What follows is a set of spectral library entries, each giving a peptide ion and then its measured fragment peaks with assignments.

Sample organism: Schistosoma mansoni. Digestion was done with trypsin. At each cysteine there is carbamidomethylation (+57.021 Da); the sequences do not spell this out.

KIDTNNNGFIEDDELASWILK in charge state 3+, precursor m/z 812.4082
[
> (175.1186 4)
> (215.1387 5) internal IE-CO
> (235.0741 8)
> (242.1862 4) b2
> (243.1338 6) internal IE
> (245.0767 6) internal ED
> (260.1968 8) y2
> (274.1188 6) internal SW
> (283.1032 6)
> (306.1119 3)
> (327.1453 4)
> (342.0934 5) internal EDD-H2O
> (358.1606 4) internal IED
> (360.1038 4) internal EDD
> (373.2809 7) y3
> (398.2192 5)
> (426.2465 6)
> (458.2388 3) internal LASW
> (473.1879 4) internal IEDD
> (523.2988 100)
> (559.3607 9) y4
> (562.3195 5)
> (646.3926 18) y5
> (717.4301 25) y6
> (830.5121 18) y7
> (840.3842 5) b8-NH3
> (857.4128 22) b8
> (941.5404 4) y8-H2O
> (959.5566 6) y8
> (987.4493 7) b9-NH3
> (1004.4811 24) b9
> (1048.5112 6)
> (1074.5774 8) y9
> (1117.5564 9) b10
> (1189.6116 12) y10
> (1262.6104 6)
> (1300.6364 4) y11-H2O
> (1318.6521 16) y11
> (1390.7018 6)
> (1569.1349 13)
]
Estimated probability: 99%